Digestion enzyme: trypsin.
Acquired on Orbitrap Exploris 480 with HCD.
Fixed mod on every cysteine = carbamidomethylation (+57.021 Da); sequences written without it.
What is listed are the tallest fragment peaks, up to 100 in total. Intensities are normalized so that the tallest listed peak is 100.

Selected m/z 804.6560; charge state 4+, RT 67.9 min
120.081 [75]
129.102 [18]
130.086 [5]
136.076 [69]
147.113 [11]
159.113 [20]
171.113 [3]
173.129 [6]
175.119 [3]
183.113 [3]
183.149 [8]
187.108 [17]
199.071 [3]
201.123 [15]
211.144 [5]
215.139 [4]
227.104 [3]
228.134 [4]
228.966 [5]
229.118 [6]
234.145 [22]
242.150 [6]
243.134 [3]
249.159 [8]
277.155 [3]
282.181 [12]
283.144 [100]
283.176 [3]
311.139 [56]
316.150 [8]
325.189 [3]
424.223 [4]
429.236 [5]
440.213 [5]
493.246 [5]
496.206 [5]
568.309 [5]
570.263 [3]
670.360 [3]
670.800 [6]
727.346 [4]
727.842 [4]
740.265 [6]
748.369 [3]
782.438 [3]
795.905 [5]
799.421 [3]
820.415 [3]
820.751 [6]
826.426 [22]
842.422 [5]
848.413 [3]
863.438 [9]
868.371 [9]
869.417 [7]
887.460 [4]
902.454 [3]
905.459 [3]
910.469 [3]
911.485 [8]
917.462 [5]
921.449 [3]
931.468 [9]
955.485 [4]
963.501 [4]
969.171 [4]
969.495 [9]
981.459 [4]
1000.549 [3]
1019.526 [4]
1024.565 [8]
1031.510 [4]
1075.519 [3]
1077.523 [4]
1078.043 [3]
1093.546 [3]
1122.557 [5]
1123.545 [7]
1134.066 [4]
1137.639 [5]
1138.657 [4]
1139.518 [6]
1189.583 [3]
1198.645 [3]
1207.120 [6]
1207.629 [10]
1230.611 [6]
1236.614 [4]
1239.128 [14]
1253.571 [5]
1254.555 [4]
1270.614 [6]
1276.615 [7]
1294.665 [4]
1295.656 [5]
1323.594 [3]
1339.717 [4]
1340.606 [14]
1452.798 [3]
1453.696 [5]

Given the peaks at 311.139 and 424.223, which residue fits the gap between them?
The distance between the peaks is 113.084, which fits the residue mass of leucine or isoleucine (L/I), 113.084.

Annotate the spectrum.
y1 +K 147.113 | y2 +S 234.145 | y4 +M(ox)D 496.206 | y6 +ED 740.265 | y7 +K 868.371 | y8 +I 981.459 | y10 +GT 1139.518 | y10²⁺ 570.263 | y11 +N 1253.571 | y12 +S 1340.606 | y12²⁺ 670.800 | y13 +I 1453.696 | y13²⁺ 727.346 | y15²⁺ +EL 848.413 | y17²⁺ +TI 955.485 | y18²⁺ +K 1019.526 | y20²⁺ +ND 1134.066 | y22²⁺ +PL 1239.128 | y22³⁺ 826.426 | y23³⁺ +E 869.417 | y24³⁺ +V 902.454 | y25³⁺ +S 931.468 | y26³⁺ +I 969.171 | b2 +FY 311.139 | b3 +I 424.223 | y1-H2O 129.102 | y1-NH3 130.086 | y8-CH4SO 917.462 | y12-NH3 1323.594 | y22-CH4SO²⁺ 1207.120 | y22-NH3²⁺ 1230.611 | b4-H2O 493.246 | b23-NH3²⁺ 1294.665 | a2 283.144 | internal-SV-CO 159.113 | internal-IS-CO 173.129 | internal-IS-H2O 183.113 | internal-PL-CO 183.149 | internal-SV 187.108 | internal-IS 201.123 | internal-PL 211.144 | internal-TI 215.139 | internal-EP 227.104 | internal-LN 228.134 | internal-VE 229.118 | internal-IE 243.134 | internal-YI-CO 249.159 | internal-YI 277.155 | internal-SVE 316.150 | internal-PLN 325.189 | internal-ISVE 429.236 | internal-PLND 440.213 | internal-PLNDK 568.309 | imm. F 120.081 | imm. Y 136.076 | y13²⁺ iso1 727.842 | y22-CH4SO²⁺ iso1 1207.629

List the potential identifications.
FYISVEPLNDKTIELISNGTIKEDM(ox)DSK
Conf.: very strong, 99%